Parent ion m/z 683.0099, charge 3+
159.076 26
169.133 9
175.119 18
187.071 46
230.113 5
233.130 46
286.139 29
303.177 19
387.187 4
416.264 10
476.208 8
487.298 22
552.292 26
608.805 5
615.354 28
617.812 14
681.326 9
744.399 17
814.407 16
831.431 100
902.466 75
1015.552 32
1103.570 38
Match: DAVTQFGNAQLASEQALQR (0.99)
Mods: none | Elemental formula: C86H139N27O31 | Explained intensity: 74% | Cleavages seen: 12 of 18 | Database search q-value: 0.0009 | Protein: Methyl-accepting chemotaxis protein McpQ (mcpQ, Q88D09) | Residues: 237-255 | Order not shown by the fragments: D1-A2, Q5-Q10
Fragment assignments: a2 at 159.076 | y1 at 175.119 | b2 at 187.071 | int. TQ at 230.113 | b3 at 286.139 | y2 at 303.177 | b4 at 387.187 | y3 at 416.264 | y4 at 487.298 | y5 at 615.354 | y6 at 744.399 | y7-NH3 at 814.407 | y7 at 831.431 | y8 at 902.466 | y9 at 1015.552

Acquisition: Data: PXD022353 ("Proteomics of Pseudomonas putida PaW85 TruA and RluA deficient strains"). Organism of origin: Pseudomonas putida KT2440. The sample: strain: PaW85 (KT2440 isogenic); material: whole cells; genotype: wild type; medium: M9 glucose + casamino acids; time: mid-log phase. Proteins were cut into peptides with trypsin. Instrument | LTQ Orbitrap XL.